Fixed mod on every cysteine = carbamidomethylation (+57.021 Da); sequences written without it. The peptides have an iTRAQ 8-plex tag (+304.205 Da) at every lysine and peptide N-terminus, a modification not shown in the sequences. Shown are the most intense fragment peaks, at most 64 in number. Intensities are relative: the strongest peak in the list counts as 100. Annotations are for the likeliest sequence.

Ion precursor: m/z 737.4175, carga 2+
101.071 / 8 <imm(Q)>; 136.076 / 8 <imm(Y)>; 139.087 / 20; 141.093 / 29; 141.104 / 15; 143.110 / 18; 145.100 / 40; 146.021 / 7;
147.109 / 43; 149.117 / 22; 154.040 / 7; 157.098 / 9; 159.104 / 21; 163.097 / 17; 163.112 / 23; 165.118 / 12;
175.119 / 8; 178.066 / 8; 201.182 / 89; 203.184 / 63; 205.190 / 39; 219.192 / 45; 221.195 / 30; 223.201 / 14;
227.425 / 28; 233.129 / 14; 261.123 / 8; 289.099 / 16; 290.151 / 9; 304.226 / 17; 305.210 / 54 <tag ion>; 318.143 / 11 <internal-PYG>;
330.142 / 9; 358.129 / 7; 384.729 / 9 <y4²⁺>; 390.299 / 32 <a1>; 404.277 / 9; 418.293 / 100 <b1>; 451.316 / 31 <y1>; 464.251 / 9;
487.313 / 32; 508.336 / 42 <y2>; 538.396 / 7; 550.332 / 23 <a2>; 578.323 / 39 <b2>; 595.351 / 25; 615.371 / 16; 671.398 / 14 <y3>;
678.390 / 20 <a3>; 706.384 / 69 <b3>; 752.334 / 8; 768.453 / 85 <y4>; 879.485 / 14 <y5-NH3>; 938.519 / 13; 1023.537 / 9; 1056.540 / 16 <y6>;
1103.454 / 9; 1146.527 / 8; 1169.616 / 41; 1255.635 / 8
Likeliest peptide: LCQPYGK (firm)
Modified residues: only the fixed ones
Molecular formula: C52[13C]14H108N16[15N]2O17S
Precursor mass error: -4.5 ppm
Bonds covered: 6 of 6
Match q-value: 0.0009
Residues the ladder does not order: none

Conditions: Derived from Capra hircus. The sample: strain: Anhui white goat; material: ovary; itraq mix: prepubertal and pubertal ovaries. The protease used was trypsin. These spectra were measured on Q Exactive HF.